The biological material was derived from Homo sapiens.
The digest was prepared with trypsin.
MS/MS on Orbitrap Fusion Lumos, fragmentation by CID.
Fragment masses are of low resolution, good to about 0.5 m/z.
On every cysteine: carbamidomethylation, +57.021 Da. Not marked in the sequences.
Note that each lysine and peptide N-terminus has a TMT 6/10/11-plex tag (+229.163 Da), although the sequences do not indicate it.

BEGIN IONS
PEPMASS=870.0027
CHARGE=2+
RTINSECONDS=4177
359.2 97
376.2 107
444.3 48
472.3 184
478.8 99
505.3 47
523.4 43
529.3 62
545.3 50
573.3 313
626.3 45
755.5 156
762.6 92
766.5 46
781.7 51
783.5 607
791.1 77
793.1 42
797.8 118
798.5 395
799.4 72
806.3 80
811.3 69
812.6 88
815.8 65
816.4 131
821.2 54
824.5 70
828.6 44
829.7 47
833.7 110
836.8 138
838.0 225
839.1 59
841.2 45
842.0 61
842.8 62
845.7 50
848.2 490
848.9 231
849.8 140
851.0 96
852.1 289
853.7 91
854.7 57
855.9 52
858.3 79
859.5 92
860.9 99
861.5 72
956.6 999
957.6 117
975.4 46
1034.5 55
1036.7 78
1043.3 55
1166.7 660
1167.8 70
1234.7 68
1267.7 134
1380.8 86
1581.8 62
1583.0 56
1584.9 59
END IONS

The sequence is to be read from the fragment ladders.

The precursor m/z of 870.0027 at charge 2+ translates to a neutral mass of 1737.991 Da.

y series, C-terminal end first, starting from the mass of water plus a proton (19.018):
y1 376.2: +357.2 = K(+229.16)
y2 505.3: +129.1 = E
y4 762.6: +257.3 = a mass that would fit A + W, or C(+57.02) + P, or E + Q, or R + T
y5 859.5: +96.9 = P
y6 956.6: +97.1 = P
y8 1166.7: +210.1 = a mass that would fit L/I + P
y9 1267.7: +101.0 = T
y10 1380.8: +113.1 = L/I
Intact peptide (MH+) less the final y ion: 358.2 = E with the terminal +229.16

From the N-terminus, the b series, with one proton (1.007) as its origin:
b1 359.2: +358.2 = E with the terminal +229.16
b2 472.3: +113.1 = L/I
b3 573.3: +101.0 = T
b5 783.5: +210.2 = a mass that would fit L/I + P
b 1234.7: +451.2 = an unassigned stretch
Final b -> MH+ less water: 486.3 = a mass that would fit E + K(+229.16)

That gives ELT(210.2 Da)PP(257.3 Da)EK; these steps do not settle the rest. Any L could be I.

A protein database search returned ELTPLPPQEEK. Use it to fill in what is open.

210.2 Da is PL, whose residues add up to 210.137.
257.3 Da is QE, whose residues add up to 257.101.
Peptide mass: 1737.992 Da (calculated).

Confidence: 0.99
Peak annotations: 359.2 (b1), 376.2 (y1), 444.3 (a2), 472.3 (b2), 478.8 (y6^2+), 505.3 (y2), 545.3 (a3), 573.3 (b3), 762.6 (y4), 766.5 (b5-NH3), 783.5 (b5), 859.5 (y5), 860.9 (precursor-H2O^2+), 956.6 (y6), 957.6 (y6 isotope), 1166.7 (y8), 1167.8 (y8 isotope), 1234.7 (b9), 1267.7 (y9), 1380.8 (y10)